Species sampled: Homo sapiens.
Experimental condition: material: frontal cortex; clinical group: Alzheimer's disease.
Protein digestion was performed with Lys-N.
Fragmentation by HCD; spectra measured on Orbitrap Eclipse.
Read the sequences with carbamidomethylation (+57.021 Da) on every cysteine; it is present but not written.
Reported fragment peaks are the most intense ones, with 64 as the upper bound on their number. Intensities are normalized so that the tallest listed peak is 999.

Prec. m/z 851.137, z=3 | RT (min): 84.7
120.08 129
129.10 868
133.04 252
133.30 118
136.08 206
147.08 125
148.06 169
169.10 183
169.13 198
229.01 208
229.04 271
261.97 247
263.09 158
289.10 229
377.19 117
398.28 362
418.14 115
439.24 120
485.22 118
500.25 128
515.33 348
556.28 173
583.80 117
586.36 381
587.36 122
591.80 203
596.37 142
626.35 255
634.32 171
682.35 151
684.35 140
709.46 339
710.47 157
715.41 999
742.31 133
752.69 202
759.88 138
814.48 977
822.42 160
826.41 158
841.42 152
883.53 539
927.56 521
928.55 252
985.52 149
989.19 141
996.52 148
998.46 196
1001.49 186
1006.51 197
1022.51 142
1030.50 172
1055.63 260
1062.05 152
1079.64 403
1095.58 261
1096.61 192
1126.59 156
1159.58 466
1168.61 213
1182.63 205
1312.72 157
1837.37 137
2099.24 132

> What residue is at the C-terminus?
A, alanine.

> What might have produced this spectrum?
{"KVVAPTISSPVCQEQLVEAGRLVA": "99%"}

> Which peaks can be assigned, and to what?
imm. C(cam)	133.04
b4	398.28
int. CQE	418.14
y5	515.33
y6	586.36
b6	596.37
b7	709.46
y7	715.41
y8	814.48
y15-NH3^2	826.41
b9	883.53
y9	927.56
y10	1055.63
b11	1079.64
y12	1312.72

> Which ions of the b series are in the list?
b4, b6, b7, b9 and b11.

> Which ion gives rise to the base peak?
m/z 715.41 = y7; the last 7 residues (EAGRLVA), charge 1+.